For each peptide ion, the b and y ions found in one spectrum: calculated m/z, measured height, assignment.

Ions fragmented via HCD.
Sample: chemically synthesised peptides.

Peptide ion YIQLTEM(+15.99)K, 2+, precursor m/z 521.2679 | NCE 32
BEGIN PEAKS
mz 765.381, relInt 100, ann y6
mz 637.323, relInt 62, ann y5
mz 524.238, relInt 54, ann y4
mz 277.155, relInt 46, ann b2
mz 294.148, relInt 38, ann y2
mz 405.213, relInt 25, ann b3
mz 423.191, relInt 16, ann y3
mz 147.113, relInt 15, ann y1
mz 878.465, relInt 15, ann y7
mz 383.194, relInt 5, ann y6 2+
mz 439.736, relInt 5, ann y7 2+
mz 262.623, relInt 3, ann y4 2+
mz 518.297, relInt 3, ann b4
END PEAKS

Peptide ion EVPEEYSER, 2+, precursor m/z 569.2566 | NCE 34
BEGIN PEAKS
mz 455.201, relInt 100, ann y7 2+
mz 909.395, relInt 85, ann y7
mz 683.299, relInt 68, ann y5
mz 812.342, relInt 63, ann y6
mz 554.257, relInt 27, ann y4
mz 175.119, relInt 13, ann y1
mz 391.194, relInt 10, ann y3
mz 229.118, relInt 7, ann b2
mz 304.162, relInt 3, ann y2
END PEAKS

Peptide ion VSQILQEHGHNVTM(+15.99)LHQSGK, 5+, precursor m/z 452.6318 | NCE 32
BEGIN PEAKS
mz 556.284, relInt 100, ann y5
mz 917.451, relInt 86, ann y8
mz 611.300, relInt 71, ann y16 3+
mz 419.225, relInt 64, ann y4
mz 291.166, relInt 57, ann y3
mz 187.108, relInt 50, ann b2
mz 459.229, relInt 50, ann y8 2+
mz 669.368, relInt 50, ann y6
mz 816.403, relInt 43, ann y7
mz 147.113, relInt 29, ann y1
mz 204.134, relInt 29, ann y2
mz 662.825, relInt 29, ann y12 2+
mz 731.354, relInt 29, ann y13 2+
mz 278.646, relInt 21, ann y5 2+
mz 487.905, relInt 21, ann y13 3+
mz 573.606, relInt 21, ann y15 3+
mz 634.314, relInt 21, ann y11 2+
mz 648.995, relInt 21, ann y17 3+
mz 795.876, relInt 21, ann y14 2+
mz 315.166, relInt 14, ann b3
mz 442.219, relInt 14, ann y12 3+
mz 508.763, relInt 14, ann y9 2+
mz 565.291, relInt 14, ann b10 2+
mz 565.785, relInt 14, ann y10 2+
mz 622.313, relInt 14, ann b11 2+
mz 859.905, relInt 14, ann y15 2+
mz 916.447, relInt 14, ann y16 2+
mz 335.188, relInt 7, ann y6 2+
mz 530.928, relInt 7, ann b14 3+
END PEAKS

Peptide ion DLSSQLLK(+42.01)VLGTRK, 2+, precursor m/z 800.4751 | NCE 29
BEGIN PEAKS
mz 686.420, relInt 100, ann y12 2+
mz 956.625, relInt 99, ann y8
mz 843.541, relInt 90, ann y7
mz 461.283, relInt 82, ann y4
mz 574.367, relInt 75, ann y5
mz 1069.709, relInt 59, ann y9
mz 673.436, relInt 58, ann y6
mz 642.904, relInt 49, ann y11 2+
mz 229.118, relInt 42, ann b2
mz 742.962, relInt 41, ann y13 2+
mz 644.325, relInt 36, ann b6
mz 531.241, relInt 26, ann b5
mz 1371.832, relInt 26, ann y12
mz 316.150, relInt 24, ann b3
mz 927.515, relInt 23, ann b8
mz 1197.768, relInt 23, ann y10
mz 1026.583, relInt 20, ann b9
mz 1284.800, relInt 19, ann y11
mz 757.409, relInt 16, ann b7
mz 404.262, relInt 14, ann y3
mz 599.388, relInt 14, ann y10 2+
mz 303.214, relInt 11, ann y2
mz 1139.667, relInt 10, ann b10
mz 535.358, relInt 4, ann y9 2+
mz 727.422, relInt 4, ann b13 2+
mz 147.113, relInt 3, ann y1
mz 403.182, relInt 3, ann b4
mz 478.816, relInt 3, ann y8 2+
END PEAKS

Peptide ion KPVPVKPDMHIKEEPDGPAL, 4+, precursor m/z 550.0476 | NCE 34
BEGIN PEAKS
mz 132.102, relInt 100, ann y1
mz 633.333, relInt 68, ann b17 3+
mz 325.223, relInt 55, ann b3
mz 226.155, relInt 15, ann b2
mz 300.192, relInt 13, ann y3
mz 565.313, relInt 13, ann b10 2+
mz 949.496, relInt 13, ann b17 2+
mz 814.945, relInt 12, ann b14 2+
mz 521.345, relInt 11, ann b5
mz 665.684, relInt 11, ann b18 3+
mz 621.855, relInt 10, ann b11 2+
mz 203.139, relInt 9, ann y2
mz 575.983, relInt 8, ann b15 3+
mz 861.519, relInt 7, ann b8
mz 543.632, relInt 6, ann b14 3+
mz 649.440, relInt 6, ann b6
mz 689.363, relInt 6, ann b19 3+
mz 431.263, relInt 5, ann b8 2+
mz 614.326, relInt 5, ann b16 3+
mz 863.471, relInt 4, ann b15 2+
mz 357.213, relInt 3, ann y4
mz 422.276, relInt 3, ann b4
mz 569.293, relInt 3, ann y6
mz 750.424, relInt 3, ann b13 2+
mz 603.312, relInt 2, ann y11 2+
mz 685.902, relInt 2, ann b12 2+
mz 690.363, relInt 2, ann y19 3+
mz 920.985, relInt 2, ann b16 2+
mz 496.784, relInt 1, ann b9 2+
mz 624.989, relInt 1, ann y17 3+
END PEAKS

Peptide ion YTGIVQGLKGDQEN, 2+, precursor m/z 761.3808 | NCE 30
BEGIN PEAKS
mz 860.411, relInt 100, ann y8
mz 1087.538, relInt 92, ann y10
mz 322.140, relInt 63, ann b3
mz 265.118, relInt 59, ann b2
mz 435.224, relInt 57, ann b4
mz 690.305, relInt 52, ann y6
mz 988.469, relInt 43, ann y9
mz 1257.643, relInt 34, ann y12
mz 133.061, relInt 28, ann y1
mz 534.292, relInt 22, ann b5
mz 803.389, relInt 14, ann y7
mz 832.456, relInt 10, ann b8
mz 262.103, relInt 9, ann y2
mz 1132.600, relInt 9, ann b11
mz 1260.658, relInt 8, ann b12
mz 662.351, relInt 6, ann b6
mz 544.273, relInt 5, ann y10 2+
mz 390.162, relInt 4, ann y3
END PEAKS

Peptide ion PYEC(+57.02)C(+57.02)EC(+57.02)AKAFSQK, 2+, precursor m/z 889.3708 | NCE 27
BEGIN PEAKS
mz 759.313, relInt 100, ann y12 2+
mz 840.844, relInt 91, ann y13 2+
mz 390.166, relInt 84, ann b3
mz 1388.576, relInt 77, ann y11
mz 580.309, relInt 70, ann y5
mz 362.203, relInt 59, ann y3
mz 261.123, relInt 56, ann b2
mz 509.272, relInt 46, ann y4
mz 816.318, relInt 46, ann b13 2+
mz 1416.538, relInt 45, ann b11
mz 694.791, relInt 42, ann y11 2+
mz 1517.618, relInt 42, ann y12
mz 1228.545, relInt 39, ann y10
mz 939.472, relInt 37, ann y8
mz 1070.338, relInt 36, ann b8
mz 1198.433, relInt 35, ann b9
mz 1269.470, relInt 29, ann b10
mz 839.270, relInt 28, ann b6
mz 275.171, relInt 26, ann y2
mz 708.404, relInt 26, ann y6
mz 1068.514, relInt 20, ann y9
mz 550.197, relInt 16, ann b4
mz 779.441, relInt 16, ann y7
mz 147.113, relInt 8, ann y1
END PEAKS

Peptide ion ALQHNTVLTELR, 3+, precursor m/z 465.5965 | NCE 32
BEGIN PEAKS
mz 631.377, relInt 100, ann y5
mz 518.293, relInt 67, ann y4
mz 288.203, relInt 40, ann y2
mz 665.337, relInt 34, ann b6
mz 175.119, relInt 18, ann y1
mz 417.246, relInt 16, ann y3
mz 764.405, relInt 11, ann b7
mz 564.289, relInt 10, ann b5
mz 185.128, relInt 9, ann b2
mz 333.172, relInt 7, ann b6 2+
mz 945.536, relInt 7, ann y8
mz 730.446, relInt 6, ann y6
mz 450.246, relInt 5, ann b4
mz 831.493, relInt 4, ann y7
mz 541.801, relInt 3, ann y9 2+
mz 259.650, relInt 2, ann y4 2+
mz 313.187, relInt 2, ann b3
mz 316.192, relInt 1, ann y5 2+
END PEAKS

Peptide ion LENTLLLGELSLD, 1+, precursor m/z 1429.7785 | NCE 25
BEGIN PEAKS
mz 684.393, relInt 100, ann b6
mz 983.541, relInt 99, ann b9
mz 797.477, relInt 58, ann b7
mz 571.309, relInt 56, ann b5
mz 1096.625, relInt 51, ann b10
mz 746.393, relInt 38, ann y7
mz 854.498, relInt 31, ann b8
mz 859.477, relInt 31, ann y8
mz 1183.657, relInt 24, ann b11
mz 458.225, relInt 16, ann b4
mz 1296.741, relInt 8, ann b12
mz 357.177, relInt 7, ann b3
mz 633.309, relInt 6, ann y6
mz 972.561, relInt 5, ann y9
mz 243.134, relInt 4, ann b2
mz 447.245, relInt 4, ann y4
mz 334.161, relInt 3, ann y3
END PEAKS